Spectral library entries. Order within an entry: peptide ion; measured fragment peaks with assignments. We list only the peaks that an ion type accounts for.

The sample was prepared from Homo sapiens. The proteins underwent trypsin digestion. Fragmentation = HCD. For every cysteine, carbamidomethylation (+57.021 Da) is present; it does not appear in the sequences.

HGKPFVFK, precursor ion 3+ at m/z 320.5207
110.072;100.0 (imm. H)
120.081;66.2 (imm. F)
129.103;98.9 (y(1)-H2O)
130.087;39.6 (y(1)-NH3)
147.113;32.3 (y(1))
167.093;6.4 (a(2))
186.124;15.7 (int GK)
195.088;52.5 (b(2))
217.134;15.3 (int PF-CO)
219.150;19.2 (int FV-CO)
245.129;26.3 (int PF)
247.145;10.3 (int FV)
276.171;9.4 (y(2)-H2O)
277.156;3.8 (y(2)-NH3)
294.182;45.6 (y(2))
305.173;12.5 (b(3)-H2O)
306.153;5.2 (b(3)-NH3)
323.183;19.4 (b(3))
333.690;4.6 (b(6)²⁺)
344.197;20.0 (int PFV)
393.248;15.9 (y(3))
540.319;12.5 (y(4))
549.298;4.6 (b(5)-H2O)
567.305;8.3 (b(5))
637.373;16.4 (y(5))
648.368;3.7 (b(6)-H2O)
666.371;5.1 (b(6))
Confidence: 0.99